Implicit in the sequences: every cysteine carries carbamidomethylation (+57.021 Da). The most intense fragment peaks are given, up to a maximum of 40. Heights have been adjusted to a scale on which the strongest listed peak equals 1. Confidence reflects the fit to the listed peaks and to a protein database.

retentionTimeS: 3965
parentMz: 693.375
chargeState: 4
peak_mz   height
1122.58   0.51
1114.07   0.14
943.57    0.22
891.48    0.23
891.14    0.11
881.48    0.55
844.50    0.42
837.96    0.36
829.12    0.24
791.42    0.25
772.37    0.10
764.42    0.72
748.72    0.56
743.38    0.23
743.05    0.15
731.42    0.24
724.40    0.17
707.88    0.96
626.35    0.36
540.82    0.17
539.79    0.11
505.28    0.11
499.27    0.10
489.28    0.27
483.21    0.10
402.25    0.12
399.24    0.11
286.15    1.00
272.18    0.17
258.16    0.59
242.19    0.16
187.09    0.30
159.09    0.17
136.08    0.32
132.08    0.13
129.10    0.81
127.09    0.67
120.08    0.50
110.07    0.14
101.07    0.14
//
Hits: {"VWIKPGAEQSFLYGN[Deamidated]HVLKSGLGRI": "90%"}
Monoisotopic mass: 2769.4966 Da
Bonds covered: 10 of 24
Protein: 60S ribosome subunit biogenesis protein NIP7 homolog (NIP7, Q9Y221)
Location: 97-121
Protein's organism: Homo sapiens
Neutral mass: 2769.471 Da
Peak identities:
626.35,y12++
707.88,y13++
764.42,y14++
837.96,y15++
1122.58,y21++
748.72,y21+++
791.42,y22+++
829.12,y23+++
891.14,y24+++
286.15,b2
399.24,b3
881.48,b8
505.28,b9++
1114.07,y21-NH3++
539.79,b10-H2O++
258.16,a2
242.19,IK internal
483.21,PGAEQ internal
110.07,imm(H)
120.08,imm(F)
136.08,imm(Y)
159.09,imm(W)
891.48,y24+++ isotope

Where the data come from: Species: Homo sapiens. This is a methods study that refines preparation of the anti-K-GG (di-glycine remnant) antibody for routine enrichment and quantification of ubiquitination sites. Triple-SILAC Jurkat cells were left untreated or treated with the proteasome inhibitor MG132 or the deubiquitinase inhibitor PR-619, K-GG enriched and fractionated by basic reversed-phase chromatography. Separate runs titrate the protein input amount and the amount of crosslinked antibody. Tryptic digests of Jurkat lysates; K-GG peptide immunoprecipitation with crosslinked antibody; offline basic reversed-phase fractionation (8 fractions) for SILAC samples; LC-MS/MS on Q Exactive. Experimental condition: strain: Jurkat; extract: K-GG peptide immunoprecipitation; method: SILAC triple labelling (light/medium/heavy), basic reversed-phase fractionation; fraction: basic reversed-phase fraction 8. How were the ions fragmented? By HCD.